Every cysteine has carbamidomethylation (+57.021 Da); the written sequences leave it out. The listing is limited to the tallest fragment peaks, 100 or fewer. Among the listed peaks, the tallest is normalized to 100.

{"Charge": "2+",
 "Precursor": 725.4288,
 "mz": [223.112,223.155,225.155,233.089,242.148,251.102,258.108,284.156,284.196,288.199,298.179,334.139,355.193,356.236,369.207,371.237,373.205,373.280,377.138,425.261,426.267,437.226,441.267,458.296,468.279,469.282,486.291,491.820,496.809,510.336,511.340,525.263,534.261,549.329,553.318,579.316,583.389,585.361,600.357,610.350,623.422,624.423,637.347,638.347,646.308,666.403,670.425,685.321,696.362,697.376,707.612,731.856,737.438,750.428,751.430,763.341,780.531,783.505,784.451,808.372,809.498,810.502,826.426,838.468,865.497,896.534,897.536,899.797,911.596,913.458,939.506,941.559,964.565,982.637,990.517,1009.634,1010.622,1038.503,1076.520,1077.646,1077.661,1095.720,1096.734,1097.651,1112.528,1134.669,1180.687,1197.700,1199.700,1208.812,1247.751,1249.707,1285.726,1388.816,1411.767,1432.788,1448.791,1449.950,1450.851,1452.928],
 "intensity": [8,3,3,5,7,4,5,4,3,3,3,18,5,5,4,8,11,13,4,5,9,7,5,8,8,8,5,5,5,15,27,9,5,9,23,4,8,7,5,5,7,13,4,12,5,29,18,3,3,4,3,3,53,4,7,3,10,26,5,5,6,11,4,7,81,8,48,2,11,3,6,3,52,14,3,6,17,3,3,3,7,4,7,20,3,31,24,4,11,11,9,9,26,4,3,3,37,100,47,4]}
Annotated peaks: 288.199 is y2+ +LR, 425.261 is y3+ +H, 553.318 is y5+ +GA, 666.403 is y6+ +L, 737.438 is y7+ +A, 865.497 is y8+ +Q, 964.565 is y9+ +V, 1077.646 is y10+ +L, 1134.669 is y11+ +G, 1247.751 is y12+ +I, 373.205 is b4+, 486.291 is b5+ +L, 585.361 is b6+ +V, 784.451 is b8+ +QA, 897.536 is b9+ +L, 355.193 is b4-H2O+, 468.279 is b5-H2O+, 458.296 is a5+, 242.148 is int. ALG, 284.196 is int. IGL
Proposed peptide: TTIGLVQALGAHLR (very high, 99%)
Chemical formula: C64H112N20O18
Monoisotopic mass: 1448.8463 Da
Precursor error: -2.3 ppm
Matched intensity: 34%
Bonds covered: 10 of 13
Protein's organism: Mus musculus
Observed mass: 1448.843 Da

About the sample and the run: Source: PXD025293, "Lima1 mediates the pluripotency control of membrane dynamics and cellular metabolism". Sample species: Mus musculus. The sample: treatment: proximity-dependent biotinylation of Lima1 interactors; extract: anti-biotin antibody enrichment of biotinylated peptides. Proteins were subjected to digestion with trypsin. Spectrometer: timsTOF Pro. The peak lists were processed by MaxQuant, which moves fragments of known charge to their 1+ m/z.